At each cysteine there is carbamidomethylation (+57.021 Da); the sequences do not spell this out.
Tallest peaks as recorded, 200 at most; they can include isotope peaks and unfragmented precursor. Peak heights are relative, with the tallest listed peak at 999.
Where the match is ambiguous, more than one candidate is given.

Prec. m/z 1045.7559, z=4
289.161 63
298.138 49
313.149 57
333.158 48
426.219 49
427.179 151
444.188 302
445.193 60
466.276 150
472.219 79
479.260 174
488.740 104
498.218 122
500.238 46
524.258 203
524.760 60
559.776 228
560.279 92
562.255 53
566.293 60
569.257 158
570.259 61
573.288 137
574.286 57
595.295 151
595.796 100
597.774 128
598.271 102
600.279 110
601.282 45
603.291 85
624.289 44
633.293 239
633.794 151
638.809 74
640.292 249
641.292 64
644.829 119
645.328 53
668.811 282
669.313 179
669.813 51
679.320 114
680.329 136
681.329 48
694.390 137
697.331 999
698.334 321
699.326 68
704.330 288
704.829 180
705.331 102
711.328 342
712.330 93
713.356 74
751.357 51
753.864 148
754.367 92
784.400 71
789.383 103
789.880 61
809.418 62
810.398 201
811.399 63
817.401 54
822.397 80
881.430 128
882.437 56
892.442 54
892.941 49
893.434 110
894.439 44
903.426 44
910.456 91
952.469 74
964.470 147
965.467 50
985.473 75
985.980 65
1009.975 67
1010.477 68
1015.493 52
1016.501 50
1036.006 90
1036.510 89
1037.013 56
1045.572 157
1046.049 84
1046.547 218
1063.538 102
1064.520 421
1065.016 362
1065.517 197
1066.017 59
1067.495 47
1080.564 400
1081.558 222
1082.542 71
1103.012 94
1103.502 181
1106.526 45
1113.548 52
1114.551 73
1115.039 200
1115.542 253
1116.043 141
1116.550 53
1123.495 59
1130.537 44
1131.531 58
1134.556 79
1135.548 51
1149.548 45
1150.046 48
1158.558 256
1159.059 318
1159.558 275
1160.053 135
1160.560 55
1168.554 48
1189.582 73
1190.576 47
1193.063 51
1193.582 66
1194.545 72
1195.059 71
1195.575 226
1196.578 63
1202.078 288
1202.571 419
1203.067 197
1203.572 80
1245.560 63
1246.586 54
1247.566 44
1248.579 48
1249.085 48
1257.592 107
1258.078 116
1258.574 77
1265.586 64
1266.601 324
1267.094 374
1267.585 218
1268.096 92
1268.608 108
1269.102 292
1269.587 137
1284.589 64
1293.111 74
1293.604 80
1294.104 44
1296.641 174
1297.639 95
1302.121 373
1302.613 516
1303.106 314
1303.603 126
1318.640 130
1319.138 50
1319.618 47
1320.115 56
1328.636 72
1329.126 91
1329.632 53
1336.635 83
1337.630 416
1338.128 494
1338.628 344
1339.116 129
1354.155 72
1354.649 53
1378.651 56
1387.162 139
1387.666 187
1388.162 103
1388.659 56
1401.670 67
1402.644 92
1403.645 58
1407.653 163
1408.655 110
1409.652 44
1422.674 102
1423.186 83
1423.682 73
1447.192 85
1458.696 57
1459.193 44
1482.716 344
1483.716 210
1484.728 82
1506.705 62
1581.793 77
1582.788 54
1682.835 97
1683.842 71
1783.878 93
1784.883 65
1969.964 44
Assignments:
466.276	y3
694.390	y5
809.418	y6
910.456	y7
1080.564	y9
1195.575	y10
1296.641	y11
1482.716	y12
1581.793	y13
1682.835	y14
1783.878	y15
892.442	y15++
595.295	y15+++
1969.964	y16
985.473	y16++
1036.006	y17++
1064.520	y18++
1115.039	y19++
1158.558	y20++
1202.078	y21++
1266.601	y22++
1302.121	y23++
1337.630	y24++
1387.162	y25++
1422.674	y26++
444.188	b4
697.331	b7
1123.495	b11
1194.545	b12
1265.586	b13
1336.635	b14
1407.653	b15
1506.705	b16
893.434	y7-NH3
1063.538	y9-NH3
1106.526	y19-NH3++
1149.548	y20-H2O++
1193.063	y21-H2O++
1257.592	y22-H2O++
1258.078	y22-NH3++
1293.111	y23-H2O++
1328.636	y24-H2O++
1378.651	y25-NH3++
679.320	b7-H2O
1247.566	b13-H2O
298.138	int PAE
313.149	int SPQ
427.179	int PAEE
445.193	int TDLD
479.260	int PQPGV
498.218	int PAEEA
569.257	int PAEEAA
570.259	int PAEEAA isotope
698.334	b7 isotope
892.941	y15++ isotope
894.439	y7-NH3 isotope
985.980	y16++ isotope
1036.510	y17++ isotope
1037.013	y17++ 2nd isotope
1065.016	y18++ isotope
1065.517	y18++ 2nd isotope
1066.017	y18++ 3rd isotope
1081.558	y9 isotope
1115.542	y19++ isotope
1116.043	y19++ 2nd isotope
1116.550	y19++ 3rd isotope
1150.046	y20-H2O++ isotope
1159.059	y20++ isotope
1159.558	y20++ 2nd isotope
1160.053	y20++ 3rd isotope
1196.578	y10 isotope
1202.571	y21++ isotope
1203.067	y21++ 2nd isotope
1203.572	y21++ 3rd isotope
1248.579	b13-H2O isotope
1258.574	y22-NH3++ isotope
1267.094	y22++ isotope
1267.585	y22++ 2nd isotope
1268.096	y22++ 3rd isotope
1293.604	y23-H2O++ isotope
1294.104	y23-H2O++ 2nd isotope
1297.639	y11 isotope
1302.613	y23++ isotope
1303.106	y23++ 2nd isotope
1303.603	y23++ 3rd isotope
1338.128	y24++ isotope
1338.628	y24++ 2nd isotope
1387.666	y25++ isotope
1388.162	y25++ 2nd isotope
1388.659	y25++ 3rd isotope
1408.655	b15 isotope
1409.652	b15 2nd isotope
1423.186	y26++ isotope
1423.682	y26++ 2nd isotope
1483.716	y12 isotope
1484.728	y12 2nd isotope
1582.788	y13 isotope
1683.842	y14 isotope
1784.883	y15 isotope
Likeliest peptide: MSPQPGVPAEEAAAAVAAESSTGTWTTVWTDGLTDLDRYK (prob. 99%)
Theoretical neutral mass: 4178.9743 Da | Matched intensity: 62% | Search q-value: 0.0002

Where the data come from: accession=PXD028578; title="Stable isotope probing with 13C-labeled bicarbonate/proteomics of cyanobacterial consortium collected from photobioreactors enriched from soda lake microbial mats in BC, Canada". The sample was obtained from Phormidium sp. OSCR. Sample conditions: material: cell pellet; treatment: 13C-bicarbonate (2% 13C); setting: stirred photobioreactor, 16:8 h light:dark. The digestion used trypsin. Spectra from Q Exactive, fragmentation method HCD.